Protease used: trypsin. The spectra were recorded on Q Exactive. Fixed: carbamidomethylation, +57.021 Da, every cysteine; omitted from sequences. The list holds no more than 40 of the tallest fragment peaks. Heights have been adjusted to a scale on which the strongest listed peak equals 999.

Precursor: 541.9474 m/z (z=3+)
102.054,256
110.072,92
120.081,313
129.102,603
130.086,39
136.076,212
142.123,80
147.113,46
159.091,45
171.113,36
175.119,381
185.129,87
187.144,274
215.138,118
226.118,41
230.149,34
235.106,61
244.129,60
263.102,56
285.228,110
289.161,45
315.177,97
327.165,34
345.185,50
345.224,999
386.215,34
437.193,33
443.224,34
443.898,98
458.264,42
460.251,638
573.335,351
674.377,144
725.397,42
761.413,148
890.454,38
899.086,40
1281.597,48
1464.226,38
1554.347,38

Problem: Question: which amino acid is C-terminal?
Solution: It is arginine (R).

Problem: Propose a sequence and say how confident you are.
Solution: ITKDFEESTIDGIR, probability 99%

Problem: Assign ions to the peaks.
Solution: [(345.224, "y3"), (460.251, "y4"), (175.119, "y1"), (573.335, "y5"), (120.081, "F immonium"), (187.144, "a2"), (102.054, "E immonium"), (761.413, "y7"), (674.377, "y6"), (215.138, "b2"), (235.106, "internal DF-CO"), (244.129, "internal KD"), (263.102, "internal DF"), (1281.597, "y11"), (458.264, "b4"), (890.454, "y8"), (171.113, "internal GI"), (230.149, "internal TK"), (443.224, "y4-NH3")]

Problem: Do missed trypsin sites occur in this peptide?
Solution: 1, C-terminal to K3.

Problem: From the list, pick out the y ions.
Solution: y1, y3, y4, y5, y6, y7, y8 and y11.

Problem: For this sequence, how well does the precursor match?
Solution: Theoretical m/z = 541.9457, thus error = +3.2 ppm.

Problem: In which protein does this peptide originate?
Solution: Uncharacterized protein (TPHV1_10076, A0A0B7GPN0, Treponema phagedenis), residues 52 to 65.